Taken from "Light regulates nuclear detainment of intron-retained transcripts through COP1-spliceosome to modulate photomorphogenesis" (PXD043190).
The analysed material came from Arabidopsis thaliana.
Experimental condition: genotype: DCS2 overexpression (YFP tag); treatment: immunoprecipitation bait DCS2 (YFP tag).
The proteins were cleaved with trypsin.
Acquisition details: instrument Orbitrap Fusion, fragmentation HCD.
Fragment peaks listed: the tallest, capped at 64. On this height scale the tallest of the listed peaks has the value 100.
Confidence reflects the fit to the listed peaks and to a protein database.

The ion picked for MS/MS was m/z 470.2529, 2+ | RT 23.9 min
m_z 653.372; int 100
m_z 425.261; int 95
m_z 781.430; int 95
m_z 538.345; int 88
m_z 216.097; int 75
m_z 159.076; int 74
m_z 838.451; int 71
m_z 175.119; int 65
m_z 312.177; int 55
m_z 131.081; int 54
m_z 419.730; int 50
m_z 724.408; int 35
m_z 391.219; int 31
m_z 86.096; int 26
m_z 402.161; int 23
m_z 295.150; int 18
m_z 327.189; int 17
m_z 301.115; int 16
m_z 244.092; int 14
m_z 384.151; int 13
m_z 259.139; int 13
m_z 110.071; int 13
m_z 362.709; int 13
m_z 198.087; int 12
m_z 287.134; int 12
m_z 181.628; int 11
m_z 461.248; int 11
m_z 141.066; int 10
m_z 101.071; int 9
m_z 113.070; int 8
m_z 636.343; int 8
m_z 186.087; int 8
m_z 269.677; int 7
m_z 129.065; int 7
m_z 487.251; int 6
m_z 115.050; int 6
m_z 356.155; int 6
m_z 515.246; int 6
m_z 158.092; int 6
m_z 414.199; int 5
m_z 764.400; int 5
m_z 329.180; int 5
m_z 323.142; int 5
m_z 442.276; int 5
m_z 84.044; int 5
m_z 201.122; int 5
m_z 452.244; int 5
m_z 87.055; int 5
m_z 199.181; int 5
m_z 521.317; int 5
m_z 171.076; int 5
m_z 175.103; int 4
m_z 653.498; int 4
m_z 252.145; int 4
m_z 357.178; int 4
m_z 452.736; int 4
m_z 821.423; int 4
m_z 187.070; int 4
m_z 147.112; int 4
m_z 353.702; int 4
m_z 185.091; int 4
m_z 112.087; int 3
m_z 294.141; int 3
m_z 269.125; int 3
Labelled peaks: {"y1 +R": 175.119, "y2 +H": 312.177, "y3 +I": 425.261, "y4 +L": 538.345, "y4^2+": 269.677, "b2 +QD": 244.092, "b4 +SA": 402.161, "b5 +L": 515.246, "y1-17": 158.092, "y2-17": 295.150, "y4-17": 521.317, "b4-18": 384.151, "a1": 101.071, "a2": 216.097, "a5": 487.251, "precursor-18^2+": 461.248, "SA-28 internal": 131.081, "SA-18 internal": 141.066, "SA internal": 159.076, "imm. Q-17": 84.044, "imm. L/I": 86.096, "imm. H": 110.071, "imm. R-17": 112.087}
Best hit: QDSALIHR 98%
Modified residues: none
Monoisotopic mass: 938.4934 Da
Precursor error: -2.3 ppm
Intensity explained: 53%
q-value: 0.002
Precursor neutral mass: 938.491 Da
Cleavage: one end was not made by the enzyme